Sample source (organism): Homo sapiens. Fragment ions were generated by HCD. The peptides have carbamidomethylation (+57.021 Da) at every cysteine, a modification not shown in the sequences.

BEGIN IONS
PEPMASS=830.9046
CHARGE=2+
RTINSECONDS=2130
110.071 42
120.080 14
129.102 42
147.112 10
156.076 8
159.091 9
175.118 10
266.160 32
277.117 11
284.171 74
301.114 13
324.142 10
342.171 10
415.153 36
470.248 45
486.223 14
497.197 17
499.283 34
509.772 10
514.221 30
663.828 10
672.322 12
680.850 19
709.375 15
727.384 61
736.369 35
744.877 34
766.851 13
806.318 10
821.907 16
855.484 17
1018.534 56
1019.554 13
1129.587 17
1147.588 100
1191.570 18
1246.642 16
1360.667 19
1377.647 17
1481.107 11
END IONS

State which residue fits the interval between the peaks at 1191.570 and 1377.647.
It works out to 186.077, which fits tryptophan (W) (residue mass 186.079).

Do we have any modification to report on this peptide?
Modifications to report: none.

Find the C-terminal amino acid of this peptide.
Lysine, written K.

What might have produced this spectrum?
GDQNVEYKGTVWHK, probability 99%

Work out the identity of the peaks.
1147.59 is y9, 284.17 is y2, 727.38 is y6, 1018.53 is y8, 470.25 is y3, 110.07 is H immonium, 129.10 is y1-H2O, 415.15 is b4, 736.37 is y12-NH3^2, 744.88 is y12^2, 266.16 is y2-H2O, 514.22 is b5, 680.85 is y11^2, 1360.67 is y11, 1191.57 is b11, 855.48 is y7, 497.20 is b5-NH3, 1377.65 is b12, 1129.59 is y9-H2O, 1246.64 is y10, 821.91 is prec-H2O^2, 709.38 is y6-H2O, 301.11 is b3, 147.11 is y1, 324.14 is WH internal, 509.77 is y8^2, 806.32 is b7, 159.09 is W immonium